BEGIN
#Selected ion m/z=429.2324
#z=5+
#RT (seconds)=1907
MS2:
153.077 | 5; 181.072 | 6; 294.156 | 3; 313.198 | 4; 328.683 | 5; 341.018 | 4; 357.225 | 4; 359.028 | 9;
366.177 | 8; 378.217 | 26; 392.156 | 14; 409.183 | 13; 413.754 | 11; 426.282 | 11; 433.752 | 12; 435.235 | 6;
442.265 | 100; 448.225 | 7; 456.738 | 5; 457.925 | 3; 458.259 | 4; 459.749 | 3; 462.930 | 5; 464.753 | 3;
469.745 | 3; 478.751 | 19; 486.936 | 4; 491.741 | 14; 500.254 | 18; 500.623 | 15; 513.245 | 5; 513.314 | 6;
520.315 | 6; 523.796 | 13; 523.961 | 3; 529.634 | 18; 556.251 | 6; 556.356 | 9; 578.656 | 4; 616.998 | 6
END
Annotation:
- y9++, 442.265
- y15+++, 529.634
- b8++, 500.254
- y14+++, 500.623
- b8-NH3++, 491.741
- b3, 409.183
- y10++, 523.796
- y9-NH3++, 433.752
- y8++, 413.754
- y5, 556.356
- b7-NH3++, 448.225
- b1, 181.072
- b4, 556.251
- y17+++, 616.998
- y13+++, 462.930
- a1, 153.077
- b7++, 456.738
- y16+++, 578.656
- internal-GRV, 313.198
- internal-SLR, 357.225
- b2, 294.156
Rank 1: (+43.01)-HIDFSLRSPYGGGRPGRVK
ID confidence: 0.90
Mods: carbamylation on the N-terminus
Chemical formula: C94H148N32O26
Error: +0.6 ppm
Matched intensity: 66%
Source protein: Small ribosomal subunit protein uS4 (RPS9, P46781)
Measured neutral mass: 2141.126 Da
Order not fixed by the main ion series: G12-R14, P15-K19

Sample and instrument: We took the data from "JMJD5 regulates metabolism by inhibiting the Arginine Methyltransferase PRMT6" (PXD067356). The study's record names Homo sapiens and Mus musculus. PAC digest on HILIC beads (KingFisher) with trypsin; nanoLC on 25 cm Aurora C18 column, 70 min gradient; Orbitrap Fusion Lumos, DIA mode (45 windows). Experimental condition: genotype: JMJD5 catalytically dead mutant. The digesting enzyme was trypsin. The peptide ions were fragmented by HCD; the mass spectrometer was Orbitrap Fusion Lumos.